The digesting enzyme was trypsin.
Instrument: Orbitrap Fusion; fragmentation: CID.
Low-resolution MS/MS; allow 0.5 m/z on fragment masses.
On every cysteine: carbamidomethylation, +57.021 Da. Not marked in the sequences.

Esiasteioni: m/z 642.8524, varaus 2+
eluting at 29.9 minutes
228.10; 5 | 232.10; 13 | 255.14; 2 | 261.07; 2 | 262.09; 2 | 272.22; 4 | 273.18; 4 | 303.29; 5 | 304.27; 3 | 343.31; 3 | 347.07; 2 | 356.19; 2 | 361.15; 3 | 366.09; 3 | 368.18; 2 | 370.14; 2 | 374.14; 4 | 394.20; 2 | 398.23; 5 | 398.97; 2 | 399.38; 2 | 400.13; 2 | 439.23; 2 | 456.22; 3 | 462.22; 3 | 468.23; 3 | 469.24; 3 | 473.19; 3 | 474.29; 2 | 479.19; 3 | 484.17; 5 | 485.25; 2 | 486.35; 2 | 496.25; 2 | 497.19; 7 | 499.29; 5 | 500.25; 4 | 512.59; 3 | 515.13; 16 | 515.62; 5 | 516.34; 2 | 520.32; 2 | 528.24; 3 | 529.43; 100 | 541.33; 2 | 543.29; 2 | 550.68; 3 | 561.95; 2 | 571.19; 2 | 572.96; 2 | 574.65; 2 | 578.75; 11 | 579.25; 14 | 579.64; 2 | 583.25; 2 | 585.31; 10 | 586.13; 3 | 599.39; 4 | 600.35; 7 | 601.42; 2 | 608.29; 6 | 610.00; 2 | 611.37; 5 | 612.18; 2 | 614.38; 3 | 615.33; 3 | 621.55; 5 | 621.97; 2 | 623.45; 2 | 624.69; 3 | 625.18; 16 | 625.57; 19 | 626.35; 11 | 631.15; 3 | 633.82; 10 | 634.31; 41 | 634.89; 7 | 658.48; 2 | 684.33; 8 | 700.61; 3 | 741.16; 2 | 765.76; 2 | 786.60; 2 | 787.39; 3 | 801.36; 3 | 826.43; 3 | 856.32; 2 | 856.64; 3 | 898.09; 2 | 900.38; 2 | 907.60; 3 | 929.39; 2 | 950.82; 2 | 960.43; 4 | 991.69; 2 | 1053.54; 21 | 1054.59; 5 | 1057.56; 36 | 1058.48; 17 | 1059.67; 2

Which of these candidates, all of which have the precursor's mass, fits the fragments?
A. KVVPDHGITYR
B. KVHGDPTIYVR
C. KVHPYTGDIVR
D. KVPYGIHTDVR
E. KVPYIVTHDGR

E: KVPYIVTHDGR. Count the b and y ions that match: 7 for A, 7 for B, 7 for C, 9 for D and 15 for E.

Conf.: 99%
Explained peaks: 529.43 -> y9++ | 634.31 -> precursor-H2O++ | 1057.56 -> y9 | 1053.54 -> b9 | 1058.48 -> y9 isotope | 579.25 -> y10++ | 232.10 -> y2 | 585.31 -> y5 | 684.33 -> y6 | 228.10 -> b2 | 1054.59 -> b9 isotope | 484.17 -> y4 | 960.43 -> y8 | 586.13 -> y5 isotope | 347.07 -> y3 | 583.25 -> b5-H2O